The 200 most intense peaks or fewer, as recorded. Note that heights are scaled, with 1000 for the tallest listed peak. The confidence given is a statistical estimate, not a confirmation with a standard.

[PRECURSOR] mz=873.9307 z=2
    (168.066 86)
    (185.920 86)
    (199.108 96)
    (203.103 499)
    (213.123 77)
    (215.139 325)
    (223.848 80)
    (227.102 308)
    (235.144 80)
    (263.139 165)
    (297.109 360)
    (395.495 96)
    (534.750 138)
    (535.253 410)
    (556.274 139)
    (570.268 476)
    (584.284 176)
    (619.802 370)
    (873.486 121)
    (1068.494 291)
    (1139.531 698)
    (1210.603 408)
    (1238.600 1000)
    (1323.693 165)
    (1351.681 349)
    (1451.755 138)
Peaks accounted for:
ion	m/z
y(2)	297.109
b(10)	1068.494
b(10)++	534.750
b(11)	1139.531
b(11)++	570.268
b(12)	1238.600
b(12)++	619.802
b(13)	1351.681
a(12)	1210.603
a(13)	1323.693
internal VY-CO	235.144
internal VY	263.139
Top candidate: APMYYRGSAAAVIVYD
Probability correct: 90%
Next best: none found
Formula: C80H119N19O23S | Intensity explained: 63% | Bond coverage: 5 of 15 | Species: Mus musculus | Residues the ladder does not order: A1-A10, Y15-D16

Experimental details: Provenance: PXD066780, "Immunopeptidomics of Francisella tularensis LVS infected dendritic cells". No protease digestion was performed before the peptides were measured. Data were collected on Q Exactive.